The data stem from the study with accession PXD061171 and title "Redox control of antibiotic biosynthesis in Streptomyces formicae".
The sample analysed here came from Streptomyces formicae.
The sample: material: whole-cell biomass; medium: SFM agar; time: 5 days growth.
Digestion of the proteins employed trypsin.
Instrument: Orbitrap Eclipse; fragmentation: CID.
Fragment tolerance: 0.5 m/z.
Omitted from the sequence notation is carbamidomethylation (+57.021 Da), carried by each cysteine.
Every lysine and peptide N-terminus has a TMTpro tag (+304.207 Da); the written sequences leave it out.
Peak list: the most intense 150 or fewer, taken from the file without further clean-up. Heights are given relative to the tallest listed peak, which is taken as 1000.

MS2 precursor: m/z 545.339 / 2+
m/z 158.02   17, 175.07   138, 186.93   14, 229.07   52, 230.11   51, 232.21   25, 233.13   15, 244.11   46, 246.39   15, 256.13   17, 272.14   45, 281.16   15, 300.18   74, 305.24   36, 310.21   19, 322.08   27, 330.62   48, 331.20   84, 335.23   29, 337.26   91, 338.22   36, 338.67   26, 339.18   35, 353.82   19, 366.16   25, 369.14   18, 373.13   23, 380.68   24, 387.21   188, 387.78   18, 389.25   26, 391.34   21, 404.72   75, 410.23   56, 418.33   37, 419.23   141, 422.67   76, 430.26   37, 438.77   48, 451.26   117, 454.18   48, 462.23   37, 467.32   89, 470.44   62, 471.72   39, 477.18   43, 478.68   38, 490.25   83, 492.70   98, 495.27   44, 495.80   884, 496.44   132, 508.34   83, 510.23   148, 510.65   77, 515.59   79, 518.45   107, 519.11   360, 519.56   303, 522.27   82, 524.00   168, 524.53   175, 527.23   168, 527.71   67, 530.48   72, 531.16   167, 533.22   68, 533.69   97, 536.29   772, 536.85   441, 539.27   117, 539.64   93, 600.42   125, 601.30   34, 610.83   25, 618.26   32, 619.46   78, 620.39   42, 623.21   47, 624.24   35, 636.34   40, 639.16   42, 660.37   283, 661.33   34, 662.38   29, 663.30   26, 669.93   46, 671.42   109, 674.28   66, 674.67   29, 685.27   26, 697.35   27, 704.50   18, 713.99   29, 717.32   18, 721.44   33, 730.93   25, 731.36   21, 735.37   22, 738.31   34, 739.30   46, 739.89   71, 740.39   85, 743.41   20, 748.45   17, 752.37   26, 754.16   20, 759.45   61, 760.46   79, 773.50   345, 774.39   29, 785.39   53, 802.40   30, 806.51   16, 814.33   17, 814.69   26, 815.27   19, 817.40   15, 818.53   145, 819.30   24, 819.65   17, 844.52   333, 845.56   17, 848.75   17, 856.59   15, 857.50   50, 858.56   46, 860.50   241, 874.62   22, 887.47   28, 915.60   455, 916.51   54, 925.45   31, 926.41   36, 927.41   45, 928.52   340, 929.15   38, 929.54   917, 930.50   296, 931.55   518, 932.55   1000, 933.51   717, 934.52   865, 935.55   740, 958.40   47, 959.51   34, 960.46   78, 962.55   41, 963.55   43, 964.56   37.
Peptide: NAGLLAAR
Confidence in the match: confident
Mods: only the fixed ones
Formula: C41[13C]7H85N13[15N]2O13
Theoretical neutral mass: 1088.6627 Da
Intensity explained: 20%
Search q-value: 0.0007
Species: Streptomyces formicae
Stretches of unproven order: G3-L4
Annotated peaks:
y1 175.07
a1 391.34
b1 419.23
y4 430.26
b2 490.25
a3 519.11
precursor-H2O++ 536.29
y6 600.42
y6 13C 601.30
b4 660.37
b4 13C 661.33
y7 671.42
b5 773.50
b5 13C 774.39
b6 844.52
b6 13C 845.56
b7 915.60
b7 13C 916.51